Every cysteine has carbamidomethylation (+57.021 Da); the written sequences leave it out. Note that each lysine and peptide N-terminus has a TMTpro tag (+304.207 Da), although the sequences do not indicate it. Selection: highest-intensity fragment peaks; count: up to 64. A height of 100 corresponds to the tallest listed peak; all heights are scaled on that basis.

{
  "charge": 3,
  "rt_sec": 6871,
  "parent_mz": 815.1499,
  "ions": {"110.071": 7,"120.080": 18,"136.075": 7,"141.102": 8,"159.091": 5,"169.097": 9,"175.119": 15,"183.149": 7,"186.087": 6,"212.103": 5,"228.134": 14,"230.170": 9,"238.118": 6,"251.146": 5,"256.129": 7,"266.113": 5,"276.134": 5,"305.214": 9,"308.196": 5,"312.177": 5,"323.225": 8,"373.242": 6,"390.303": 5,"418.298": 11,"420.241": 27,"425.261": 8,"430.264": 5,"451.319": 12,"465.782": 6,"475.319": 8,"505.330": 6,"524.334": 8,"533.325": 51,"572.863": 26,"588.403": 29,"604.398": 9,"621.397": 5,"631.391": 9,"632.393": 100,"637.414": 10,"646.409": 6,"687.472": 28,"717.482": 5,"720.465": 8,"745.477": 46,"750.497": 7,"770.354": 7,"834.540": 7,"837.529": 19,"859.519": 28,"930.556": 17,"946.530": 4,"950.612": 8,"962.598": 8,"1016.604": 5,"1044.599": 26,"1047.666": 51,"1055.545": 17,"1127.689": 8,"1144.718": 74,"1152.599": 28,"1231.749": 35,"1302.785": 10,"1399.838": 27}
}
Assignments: y1 +R at 175.119 | y2 +H at 312.177 | y3 +L at 425.261 | y4 +V at 524.334 | y5 +L at 637.414 | y6 +L at 750.497 | y7 +S at 837.529 | y8 +L at 950.612 | y9 +P at 1047.666 | y10 +P at 1144.718 | y10++ at 572.863 | y11 +S at 1231.749 | y12 +A at 1302.785 | y13 +P at 1399.838 | b1 +D at 420.241 | b2 +I at 533.325 | b3 +V at 632.393 | b4 +I at 745.477 | b5 +N at 859.519 | b6 +A at 930.556 | b7 +N at 1044.599 | y10-NH3 at 1127.689 | a2 at 505.330 | a3 at 604.398 | a4 at 717.482 | a7 at 1016.604 | int. PA-CO at 141.102 | int. PA at 169.097 | int. NA at 186.087 | int. NP at 212.103 | int. IN at 228.134 | int. PAS-H2O at 238.118 | int. PAS at 256.129 | int. PPL at 308.196 | int. PPLSLL at 621.397 | imm H at 110.071 | whole tag at 305.214
Likeliest peptide: DIVINANPASPPLSLLVLHR (99%)
PTMs: only the fixed ones
Theoretical neutral mass: 2442.4283 Da
Mass error: -0.2 ppm
Bond coverage: 19 of 19
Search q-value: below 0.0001
Observed mass: 2442.428 Da
Order not shown by the fragments: none

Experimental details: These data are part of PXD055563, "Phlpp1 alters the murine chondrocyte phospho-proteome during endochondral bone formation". The biological material was derived from Mus musculus. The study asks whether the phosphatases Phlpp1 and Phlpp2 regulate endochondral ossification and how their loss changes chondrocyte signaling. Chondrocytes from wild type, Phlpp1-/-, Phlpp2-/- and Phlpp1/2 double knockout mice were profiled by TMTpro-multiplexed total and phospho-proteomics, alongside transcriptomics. Sample conditions: material: chondrocytes; extract: total protein (unenriched); fraction: 05. Proteolytic enzyme: trypsin. The instrument was Orbitrap Fusion Lumos.